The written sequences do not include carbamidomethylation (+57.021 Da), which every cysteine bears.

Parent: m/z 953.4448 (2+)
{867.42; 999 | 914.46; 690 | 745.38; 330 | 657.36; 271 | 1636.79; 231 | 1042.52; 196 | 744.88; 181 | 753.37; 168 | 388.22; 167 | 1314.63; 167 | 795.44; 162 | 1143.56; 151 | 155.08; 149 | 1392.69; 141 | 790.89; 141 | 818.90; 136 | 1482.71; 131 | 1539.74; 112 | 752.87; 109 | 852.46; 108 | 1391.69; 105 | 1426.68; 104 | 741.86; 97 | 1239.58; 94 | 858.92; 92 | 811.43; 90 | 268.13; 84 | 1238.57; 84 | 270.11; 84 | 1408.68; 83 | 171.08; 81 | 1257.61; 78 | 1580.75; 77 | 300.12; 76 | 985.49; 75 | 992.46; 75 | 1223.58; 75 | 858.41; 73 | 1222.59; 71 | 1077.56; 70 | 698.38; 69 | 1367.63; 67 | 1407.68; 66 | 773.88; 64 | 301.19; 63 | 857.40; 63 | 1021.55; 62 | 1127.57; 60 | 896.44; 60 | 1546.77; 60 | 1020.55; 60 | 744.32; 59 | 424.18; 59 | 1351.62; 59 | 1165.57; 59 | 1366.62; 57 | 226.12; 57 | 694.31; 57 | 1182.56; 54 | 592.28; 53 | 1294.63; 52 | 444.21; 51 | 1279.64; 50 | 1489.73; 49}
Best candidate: DGPPGPAGNTGAP[Oxidation]GSP[Oxidation]GVSGPK
ID confidence: 40%
Neutral mass: 1904.875 Da
Peaks accounted for: 155.08 = internal GP | 171.08 = internal P[Oxidation]G | 226.12 = internal GPA | 270.11 = b3 | 301.19 = y3 | 388.22 = y4 | 424.18 = b5 | 592.28 = b7 | 657.36 = y7 | 741.86 = y17²⁺ | 818.90 = y19²⁺ | 858.41 = y20-H2O²⁺ | 858.92 = y20-NH3²⁺ | 867.42 = y20²⁺ | 896.44 = y10-H2O | 914.46 = y10 | 985.49 = y11 | 1042.52 = y12 | 1143.56 = y13 | 1257.61 = y14 | 1314.63 = y15 | 1482.71 = y17 | 1539.74 = y18 | 1636.79 = y19

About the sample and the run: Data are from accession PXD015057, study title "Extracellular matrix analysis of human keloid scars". Taxonomy: Homo sapiens. Conditions of this sample: material: dermis (de-epithelialized skin); extract: 4 M guanidine hydrochloride (integral ECM fraction). The protease used was trypsin. Recorded on Q Exactive.